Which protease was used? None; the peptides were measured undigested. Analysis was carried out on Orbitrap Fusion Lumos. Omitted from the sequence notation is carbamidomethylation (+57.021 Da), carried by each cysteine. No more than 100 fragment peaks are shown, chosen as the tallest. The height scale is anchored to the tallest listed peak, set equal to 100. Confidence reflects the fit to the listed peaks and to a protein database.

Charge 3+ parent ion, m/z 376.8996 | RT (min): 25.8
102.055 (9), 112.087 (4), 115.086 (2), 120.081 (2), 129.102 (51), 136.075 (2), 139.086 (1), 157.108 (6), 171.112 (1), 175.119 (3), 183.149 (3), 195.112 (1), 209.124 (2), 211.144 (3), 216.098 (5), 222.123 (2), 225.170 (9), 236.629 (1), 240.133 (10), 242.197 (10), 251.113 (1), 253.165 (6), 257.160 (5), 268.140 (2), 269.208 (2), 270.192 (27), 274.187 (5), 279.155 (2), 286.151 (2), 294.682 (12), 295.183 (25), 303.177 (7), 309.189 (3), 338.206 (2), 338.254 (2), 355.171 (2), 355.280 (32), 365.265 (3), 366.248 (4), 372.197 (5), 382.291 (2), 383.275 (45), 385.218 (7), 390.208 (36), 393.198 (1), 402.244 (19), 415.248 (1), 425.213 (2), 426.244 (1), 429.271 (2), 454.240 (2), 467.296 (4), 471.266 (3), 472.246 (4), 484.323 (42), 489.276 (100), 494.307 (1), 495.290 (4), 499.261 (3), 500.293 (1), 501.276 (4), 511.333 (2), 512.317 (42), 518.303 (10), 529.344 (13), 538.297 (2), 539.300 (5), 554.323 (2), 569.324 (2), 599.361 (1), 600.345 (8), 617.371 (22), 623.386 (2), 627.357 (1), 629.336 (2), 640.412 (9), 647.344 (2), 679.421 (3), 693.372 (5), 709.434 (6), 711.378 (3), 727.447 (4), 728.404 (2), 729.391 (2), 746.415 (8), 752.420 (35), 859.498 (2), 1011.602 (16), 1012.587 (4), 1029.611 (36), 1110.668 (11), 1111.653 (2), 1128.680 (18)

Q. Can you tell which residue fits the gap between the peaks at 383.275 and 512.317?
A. Here the gap is 129.042, a match for glutamate (E) with its residue mass of 129.043.

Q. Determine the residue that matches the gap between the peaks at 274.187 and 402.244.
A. A residue mass of 128.059, that of glutamine (Q), matches the observed gap of 128.057.

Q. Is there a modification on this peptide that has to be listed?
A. Modifications to report: none.

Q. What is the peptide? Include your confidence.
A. RLLEKSQRV
Estimated probability: 99%
Not ruled out: none

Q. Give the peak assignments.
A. 489.28 = y(4) | 383.28 = b(3) | 484.32 = a(4) | 512.32 = b(4) | 355.28 = a(3) | 270.19 = b(2) | 617.37 = y(5) | 402.24 = y(3) | 1128.68 = prec | 1011.60 = b(8) | 242.20 = a(2) | 102.06 = Imm-E | 640.41 = b(5) | 600.35 = y(5)-NH3 | 746.42 = y(6) | 385.22 = y(3)-NH3 | 253.17 = b(2)-NH3 | 709.43 = b(6)-H2O | 274.19 = y(2) | 216.10 = internal SQ | 372.20 = internal SQR | 257.16 = y(2)-NH3 | 366.25 = b(3)-NH3 | 727.45 = b(6) | 495.29 = b(4)-NH3 | 112.09 = Imm-R-NH3 | 472.25 = y(4)-NH3 | 471.27 = y(4)-H2O | 365.27 = b(3)-H2O | 309.19 = y(5)++ | 728.40 = y(6)-H2O | 623.39 = b(5)-NH3 | 729.39 = y(6)-NH3 | 859.50 = y(7) | 494.31 = b(4)-H2O | 236.63 = y(4)-NH3++ | 599.36 = y(5)-H2O | 500.29 = internal KSQR

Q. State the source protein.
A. DNA-directed RNA polymerase III subunit RPC3 (POLR3C, Q9BUI4, Homo sapiens), residues 459 to 467.

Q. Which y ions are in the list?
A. y2, y3, y4, y5, y6 and y7.